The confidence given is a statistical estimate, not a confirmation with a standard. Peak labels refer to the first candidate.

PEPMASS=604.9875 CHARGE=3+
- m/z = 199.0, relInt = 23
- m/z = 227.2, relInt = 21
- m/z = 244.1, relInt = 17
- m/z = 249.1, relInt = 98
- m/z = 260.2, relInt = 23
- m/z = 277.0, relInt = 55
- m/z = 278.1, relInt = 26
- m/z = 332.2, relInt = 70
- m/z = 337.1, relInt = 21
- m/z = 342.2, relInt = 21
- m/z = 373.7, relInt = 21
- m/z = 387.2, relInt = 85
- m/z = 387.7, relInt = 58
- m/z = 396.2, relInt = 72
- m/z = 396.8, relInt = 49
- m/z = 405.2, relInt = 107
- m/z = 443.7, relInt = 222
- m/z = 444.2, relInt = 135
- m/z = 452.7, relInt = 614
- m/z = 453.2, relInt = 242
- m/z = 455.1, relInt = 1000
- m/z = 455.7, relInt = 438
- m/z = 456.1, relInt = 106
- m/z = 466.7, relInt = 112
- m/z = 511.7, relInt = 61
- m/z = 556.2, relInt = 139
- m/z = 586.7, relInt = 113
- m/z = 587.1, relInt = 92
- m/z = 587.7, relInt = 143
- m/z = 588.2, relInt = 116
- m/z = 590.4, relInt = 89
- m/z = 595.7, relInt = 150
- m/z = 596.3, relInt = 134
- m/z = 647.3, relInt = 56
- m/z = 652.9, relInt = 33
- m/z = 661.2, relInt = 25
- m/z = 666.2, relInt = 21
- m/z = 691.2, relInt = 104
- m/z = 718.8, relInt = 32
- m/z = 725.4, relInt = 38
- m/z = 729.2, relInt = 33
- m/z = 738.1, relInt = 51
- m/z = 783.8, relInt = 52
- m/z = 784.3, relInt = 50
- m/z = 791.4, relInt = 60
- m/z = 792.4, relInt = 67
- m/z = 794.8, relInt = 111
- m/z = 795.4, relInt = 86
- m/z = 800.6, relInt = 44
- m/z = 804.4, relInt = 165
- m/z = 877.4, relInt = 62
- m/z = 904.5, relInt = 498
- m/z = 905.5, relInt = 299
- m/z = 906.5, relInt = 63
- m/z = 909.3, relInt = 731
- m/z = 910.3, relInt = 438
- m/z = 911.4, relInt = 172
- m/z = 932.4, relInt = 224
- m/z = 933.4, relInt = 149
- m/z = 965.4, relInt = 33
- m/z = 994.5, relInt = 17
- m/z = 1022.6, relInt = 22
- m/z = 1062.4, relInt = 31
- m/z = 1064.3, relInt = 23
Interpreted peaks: 596.3 is y5, 725.4 is y6 +E, 909.3 is y8 +PS, 455.1 is y8^2, 1022.6 is y9 +I, 511.7 is y9^2, 718.8 is y13^2, 791.4 is b7, 396.2 is b7^2, 904.5 is b8 +I, 452.7 is b8^2, 795.4 is y7-17, 443.7 is b8-18^2, 905.5 is b8 M+1, 910.3 is y8 M+1
Best match: [Gln->pyro-Glu]-QKHSITLIPSENFTSK
Estimated confidence: probable
Error: -0.6 ppm
Matched intensity: 51%
Protein match: Serine hydroxymethyltransferase, mitochondrial (SHM1, P37292)
Location: 51-66
Taxon: Saccharomyces cerevisiae

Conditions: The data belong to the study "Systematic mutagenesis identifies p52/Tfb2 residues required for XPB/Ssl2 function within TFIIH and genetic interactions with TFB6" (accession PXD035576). The analysed material came from Saccharomyces cerevisiae. Conditions of this sample: material: Rad3-protein A immunoprecipitate (TFIIH) from whole-cell extract; medium: CSM minus leucine; extract: IgG pull-down, TEV elution, trypsin digest. Digested with trypsin. MS/MS acquired on Orbitrap Eclipse. The fragment scans are low resolution (about ±0.5 m/z).